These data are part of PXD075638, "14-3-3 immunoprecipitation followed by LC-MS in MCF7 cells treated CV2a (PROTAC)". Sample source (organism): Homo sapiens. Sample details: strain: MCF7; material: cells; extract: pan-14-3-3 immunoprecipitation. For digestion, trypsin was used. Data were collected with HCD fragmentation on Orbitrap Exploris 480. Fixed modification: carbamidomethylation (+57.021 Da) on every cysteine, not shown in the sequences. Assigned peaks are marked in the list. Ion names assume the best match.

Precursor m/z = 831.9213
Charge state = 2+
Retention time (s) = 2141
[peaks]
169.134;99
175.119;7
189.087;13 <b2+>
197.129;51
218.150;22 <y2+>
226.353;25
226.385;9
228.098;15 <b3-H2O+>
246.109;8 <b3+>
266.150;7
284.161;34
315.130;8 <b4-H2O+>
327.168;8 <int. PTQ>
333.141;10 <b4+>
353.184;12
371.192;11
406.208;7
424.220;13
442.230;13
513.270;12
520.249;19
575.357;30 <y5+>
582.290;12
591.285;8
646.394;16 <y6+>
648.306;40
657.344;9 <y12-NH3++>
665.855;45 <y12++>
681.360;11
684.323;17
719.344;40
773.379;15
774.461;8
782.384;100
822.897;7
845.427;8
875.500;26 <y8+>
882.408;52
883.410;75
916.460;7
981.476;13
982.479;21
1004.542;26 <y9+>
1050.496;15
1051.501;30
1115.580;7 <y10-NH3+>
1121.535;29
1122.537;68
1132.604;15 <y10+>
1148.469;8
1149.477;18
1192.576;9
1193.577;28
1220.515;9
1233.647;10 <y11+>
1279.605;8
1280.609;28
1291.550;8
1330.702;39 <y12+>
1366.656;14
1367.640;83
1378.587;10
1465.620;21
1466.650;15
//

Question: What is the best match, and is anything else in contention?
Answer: STGSPTQETQAPFIAK (secure, 99%)

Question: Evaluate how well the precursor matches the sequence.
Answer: theoretical_mz=831.9203; error=+1.2 ppm.

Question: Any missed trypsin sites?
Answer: No.